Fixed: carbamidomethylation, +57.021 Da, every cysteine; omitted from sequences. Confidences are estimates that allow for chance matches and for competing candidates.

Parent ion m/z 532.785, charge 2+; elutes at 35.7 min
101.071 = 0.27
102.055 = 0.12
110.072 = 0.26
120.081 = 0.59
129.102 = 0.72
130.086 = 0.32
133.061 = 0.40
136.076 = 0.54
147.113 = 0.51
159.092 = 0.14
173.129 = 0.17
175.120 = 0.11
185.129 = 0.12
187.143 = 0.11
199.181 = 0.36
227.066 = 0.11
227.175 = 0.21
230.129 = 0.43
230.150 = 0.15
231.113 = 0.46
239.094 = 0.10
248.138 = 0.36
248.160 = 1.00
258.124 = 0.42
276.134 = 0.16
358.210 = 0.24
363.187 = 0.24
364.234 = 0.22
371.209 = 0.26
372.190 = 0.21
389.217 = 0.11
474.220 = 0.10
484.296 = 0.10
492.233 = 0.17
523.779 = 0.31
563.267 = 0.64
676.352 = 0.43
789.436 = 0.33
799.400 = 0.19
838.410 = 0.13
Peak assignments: 147.113 y1 +K, 248.160 y2 +T, 363.187 y3 +D, 492.233 y4 +E, 563.267 y5 +A, 676.352 y6 +L, 789.436 y7 +L, 276.134 b2 +QF, 389.217 b3 +L, 129.102 y1-18, 130.086 y1-17, 230.150 y2-18, 474.220 y4-18, 258.124 b2-18, 371.209 b3-18, 372.190 b3-17, 484.296 b4-18, 799.400 b7-18, 101.071 a1, 248.138 a2, 523.779 parent-18^2, 185.129 internal-LA, 199.181 internal-LL-28, 227.175 internal-LL, 102.055 imm(E), 120.081 imm(F)
Possible sequences:
1) QFLLAEDTK (prob. 99%)
Modified residues: none | Monoisotopic mass: 1063.5550 Da | Matched intensity: 71% | Backbone bonds with an ion: 7 of 8 | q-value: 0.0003 | Protein match: Structural maintenance of chromosomes protein 2 (SMC2, O95347) | Observed mass: 1063.555 Da | Peptide ends: one end was not made by the enzyme | Residues the ladder does not order: Q1-F2

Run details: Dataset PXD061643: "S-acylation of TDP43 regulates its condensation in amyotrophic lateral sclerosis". Source species: Homo sapiens. Sample details: strain: SH-SY5Y; material: cells; genotype: TurboID-TDP43 wild type; extract: streptavidin pull-down. Proteins were cut into peptides with trypsin. Which instrument and fragmentation? Q Exactive and HCD.